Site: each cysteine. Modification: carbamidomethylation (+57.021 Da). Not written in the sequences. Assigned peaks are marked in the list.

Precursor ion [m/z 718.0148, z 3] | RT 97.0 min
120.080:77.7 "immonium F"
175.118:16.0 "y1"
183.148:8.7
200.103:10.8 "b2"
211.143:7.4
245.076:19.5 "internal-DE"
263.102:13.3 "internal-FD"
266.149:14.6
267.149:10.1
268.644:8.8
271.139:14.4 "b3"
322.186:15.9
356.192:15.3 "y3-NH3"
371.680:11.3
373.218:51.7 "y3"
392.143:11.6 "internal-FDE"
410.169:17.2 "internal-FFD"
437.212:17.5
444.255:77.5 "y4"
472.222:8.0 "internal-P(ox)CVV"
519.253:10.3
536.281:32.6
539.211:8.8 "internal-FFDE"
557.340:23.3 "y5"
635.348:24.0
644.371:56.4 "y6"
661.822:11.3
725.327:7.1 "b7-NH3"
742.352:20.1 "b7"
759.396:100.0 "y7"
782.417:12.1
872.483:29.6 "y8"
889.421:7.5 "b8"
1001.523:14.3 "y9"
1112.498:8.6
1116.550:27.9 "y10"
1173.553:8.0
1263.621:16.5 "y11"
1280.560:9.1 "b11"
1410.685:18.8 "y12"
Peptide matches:
1. QAAP(ox)CVVFFDEIDSIAPTR 70%
Observed mass: 2151.023 Da

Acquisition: The sample originates from Nitrososphaera viennensis EN76. Recorded for this sample: strain: EN76; material: membrane protein complex (ammonia monooxygenase band); treatment: DSSO cross-linking; medium: freshwater medium with ammonium chloride and pyruvate, continuous culture; extract: DDM membrane extract, BN-PAGE band 7. Enzyme used for proteolysis: trypsin. Acquisition: HCD on Q Exactive HF.